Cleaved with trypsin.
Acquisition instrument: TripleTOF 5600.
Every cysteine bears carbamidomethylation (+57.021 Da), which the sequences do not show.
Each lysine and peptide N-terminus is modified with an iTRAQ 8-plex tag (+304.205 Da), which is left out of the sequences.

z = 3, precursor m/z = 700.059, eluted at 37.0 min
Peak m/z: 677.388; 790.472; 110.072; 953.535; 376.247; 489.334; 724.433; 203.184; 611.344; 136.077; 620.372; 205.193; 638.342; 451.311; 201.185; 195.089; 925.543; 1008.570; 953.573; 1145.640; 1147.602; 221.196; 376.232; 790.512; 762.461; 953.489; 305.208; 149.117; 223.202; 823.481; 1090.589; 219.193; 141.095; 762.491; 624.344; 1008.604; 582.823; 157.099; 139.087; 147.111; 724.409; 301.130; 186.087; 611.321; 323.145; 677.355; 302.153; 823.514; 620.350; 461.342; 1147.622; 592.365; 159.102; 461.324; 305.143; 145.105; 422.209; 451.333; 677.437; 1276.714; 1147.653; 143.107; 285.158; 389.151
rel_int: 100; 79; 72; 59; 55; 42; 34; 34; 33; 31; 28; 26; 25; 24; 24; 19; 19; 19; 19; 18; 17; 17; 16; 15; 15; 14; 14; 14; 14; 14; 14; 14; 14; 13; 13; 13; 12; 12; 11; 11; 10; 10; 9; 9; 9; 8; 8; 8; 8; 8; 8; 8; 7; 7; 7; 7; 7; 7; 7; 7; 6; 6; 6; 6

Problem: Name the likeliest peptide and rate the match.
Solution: ALMGLYHGQVLCK (confident, 99%)

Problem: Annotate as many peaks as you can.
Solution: y_1+ = 451.311; y_2+ = 611.344; y_3+ = 724.433; y_4+ = 823.514; y_6+ = 1008.570; y_7+ = 1145.640; b_1+ = 376.247; b_2+ = 489.334; b_3+ = 620.372; b_4+ = 677.388; b_5+ = 790.472; b_6+ = 953.535; b_7+ = 1090.589; b_8+ = 1147.622; b_9++ = 638.342; a_2+ = 461.342; a_3+ = 592.365; a_6+ = 925.543; internal GQ = 186.087; internal YH = 301.130; internal LMG = 302.153; internal HGQ = 323.145; internal HGQV = 422.209; immonium H = 110.072; immonium Y = 136.077; whole tag = 305.208

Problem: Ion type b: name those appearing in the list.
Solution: b1, b2, b3, b4, b5, b6, b7, b8 and b9.

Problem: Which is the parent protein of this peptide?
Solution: enoyl-CoA hydratase (HADHA, A0ABI7XMS2), residues 338 to 350.

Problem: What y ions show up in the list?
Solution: y1, y2, y3, y4, y6 and y7.